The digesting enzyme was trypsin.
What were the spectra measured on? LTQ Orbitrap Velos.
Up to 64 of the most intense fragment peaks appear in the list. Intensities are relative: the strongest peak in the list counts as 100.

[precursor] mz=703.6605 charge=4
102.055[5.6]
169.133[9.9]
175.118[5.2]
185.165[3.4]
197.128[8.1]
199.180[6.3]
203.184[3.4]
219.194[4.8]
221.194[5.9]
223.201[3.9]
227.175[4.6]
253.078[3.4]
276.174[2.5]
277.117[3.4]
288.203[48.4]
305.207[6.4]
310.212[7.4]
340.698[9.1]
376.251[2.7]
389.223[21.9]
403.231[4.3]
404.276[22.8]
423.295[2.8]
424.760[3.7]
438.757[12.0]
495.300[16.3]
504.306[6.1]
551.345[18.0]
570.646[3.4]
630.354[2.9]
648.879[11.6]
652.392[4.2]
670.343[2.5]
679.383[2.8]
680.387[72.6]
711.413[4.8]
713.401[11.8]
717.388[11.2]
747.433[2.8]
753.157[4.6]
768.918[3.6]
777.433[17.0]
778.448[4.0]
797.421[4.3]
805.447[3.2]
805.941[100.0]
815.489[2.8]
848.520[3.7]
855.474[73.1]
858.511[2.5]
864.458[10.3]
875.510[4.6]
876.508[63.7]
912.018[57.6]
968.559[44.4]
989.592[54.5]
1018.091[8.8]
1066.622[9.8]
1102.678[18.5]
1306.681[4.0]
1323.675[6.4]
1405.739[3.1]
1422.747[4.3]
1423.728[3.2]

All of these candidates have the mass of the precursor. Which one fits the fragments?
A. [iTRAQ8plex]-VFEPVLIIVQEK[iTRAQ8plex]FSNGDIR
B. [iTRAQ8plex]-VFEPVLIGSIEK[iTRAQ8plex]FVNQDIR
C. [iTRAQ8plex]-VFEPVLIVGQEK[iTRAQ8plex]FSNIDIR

Choose C, [iTRAQ8plex]-VFEPVLIVGQEK[iTRAQ8plex]FSNIDIR.

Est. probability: 99%
Matched peaks: {"y1 +R": 175.118, "y2 +I": 288.203, "y3 +D": 403.231, "y5 +NI": 630.354, "y6 +S": 717.388, "y7 +F": 864.458, "y8++ +K[iTRAQ8plex]": 648.879, "y9++ +E": 713.401, "y11++ +GQ": 805.941, "y12++ +V": 855.474, "y12+++": 570.646, "y13++ +I": 912.018, "y14++ +L": 968.559, "y15++ +V": 1018.091, "y16++ +P": 1066.622, "y16+++": 711.413, "b1 +[iTRAQ8plex]-V": 404.276, "b2 +F": 551.345, "b3 +E": 680.387, "b4 +P": 777.433, "b5 +V": 876.508, "b6 +L": 989.592, "b7 +I": 1102.678, "y10-NH3++": 768.918, "y11-NH3++": 797.421, "a3": 652.392, "a5": 848.520, "int PV-CO": 169.133, "int PV": 197.128, "int LI-CO": 199.180, "int LI": 227.175, "int FE": 277.117, "int PVL": 310.212, "int PVLI": 423.295, "imm E": 102.055}